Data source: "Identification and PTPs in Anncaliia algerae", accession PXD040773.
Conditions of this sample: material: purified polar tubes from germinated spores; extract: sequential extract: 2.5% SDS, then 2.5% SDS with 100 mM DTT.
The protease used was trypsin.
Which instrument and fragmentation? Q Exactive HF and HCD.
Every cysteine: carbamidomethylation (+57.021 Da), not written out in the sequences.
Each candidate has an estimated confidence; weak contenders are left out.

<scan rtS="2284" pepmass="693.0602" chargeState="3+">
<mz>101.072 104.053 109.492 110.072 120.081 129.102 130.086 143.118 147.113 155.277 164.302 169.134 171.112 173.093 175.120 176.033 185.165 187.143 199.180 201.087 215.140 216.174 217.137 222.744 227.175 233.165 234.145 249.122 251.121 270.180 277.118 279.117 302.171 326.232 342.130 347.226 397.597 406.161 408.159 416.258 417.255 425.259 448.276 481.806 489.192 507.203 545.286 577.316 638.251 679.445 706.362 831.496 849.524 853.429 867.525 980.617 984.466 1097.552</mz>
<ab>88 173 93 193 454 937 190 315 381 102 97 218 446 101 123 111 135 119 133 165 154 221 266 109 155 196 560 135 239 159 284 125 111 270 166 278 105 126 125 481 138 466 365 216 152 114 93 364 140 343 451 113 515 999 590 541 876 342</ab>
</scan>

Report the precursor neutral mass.
With 1.00728 as the proton mass, (m/z − 1.00728) × 3 = 2076.159 Da.

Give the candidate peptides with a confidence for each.
* VAVKPAISTLIMFEETLSK (0.99)

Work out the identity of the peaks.
- immonium M, 104.053
- immonium F, 120.081
- y1-H2O, 129.102
- y1-NH3, 130.086
- a2, 143.118
- y1, 147.113
- b2, 171.112
- internal TL-CO, 187.143
- internal LI-CO, 199.180
- internal TL, 215.140
- internal LI, 227.175
- y2, 234.145
- internal FE-CO, 249.122
- internal MF-CO, 251.121
- b3, 270.180
- internal FE, 277.118
- internal MF, 279.117
- internal IST, 302.171
- y3, 347.226
- internal FEE, 406.161
- internal MFE, 408.159
- b9-H2O++, 425.259
- y4, 448.276
- b10-H2O++, 481.806
- internal FEET, 507.203
- y5, 577.316
- b7, 679.445
- y6, 706.362
- b9-H2O, 849.524
- y7, 853.429
- b9, 867.525
- b10, 980.617
- y8, 984.466
- y9, 1097.552

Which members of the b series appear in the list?
b2, b3, b7, b9 and b10.

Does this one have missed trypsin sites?
None were missed.